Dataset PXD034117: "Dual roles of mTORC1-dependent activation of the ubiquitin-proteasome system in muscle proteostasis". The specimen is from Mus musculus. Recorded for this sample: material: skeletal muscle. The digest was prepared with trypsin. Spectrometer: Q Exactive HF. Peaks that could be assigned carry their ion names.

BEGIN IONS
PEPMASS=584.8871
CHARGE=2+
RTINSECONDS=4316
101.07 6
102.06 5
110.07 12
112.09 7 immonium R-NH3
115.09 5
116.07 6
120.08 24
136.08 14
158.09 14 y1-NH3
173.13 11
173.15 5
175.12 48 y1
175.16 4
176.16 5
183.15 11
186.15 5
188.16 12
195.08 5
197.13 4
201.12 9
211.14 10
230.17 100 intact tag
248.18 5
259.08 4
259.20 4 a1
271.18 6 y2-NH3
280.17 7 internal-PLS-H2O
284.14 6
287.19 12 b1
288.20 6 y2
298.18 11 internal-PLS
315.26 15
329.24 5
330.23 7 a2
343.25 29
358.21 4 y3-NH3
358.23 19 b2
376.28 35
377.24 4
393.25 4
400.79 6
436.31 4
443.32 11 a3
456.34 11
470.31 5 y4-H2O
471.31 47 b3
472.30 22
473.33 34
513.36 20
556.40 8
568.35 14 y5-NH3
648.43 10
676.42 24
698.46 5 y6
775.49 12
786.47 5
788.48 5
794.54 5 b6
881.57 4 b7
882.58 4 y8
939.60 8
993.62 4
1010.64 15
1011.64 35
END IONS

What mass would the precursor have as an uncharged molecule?
1167.760 Da; that is (m/z − 1.00728) times 2.

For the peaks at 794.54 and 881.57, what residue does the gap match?
Observed difference: 87.03. Matching residue: serine (S). Residue mass: 87.03.

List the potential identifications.
1. [+229.1629]-GALLPLSLR: confident

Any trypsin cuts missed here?
Zero missed sites.

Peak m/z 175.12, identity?
m/z: 175.12 | Ion: y1 | Description: the last residue (R), charge 1+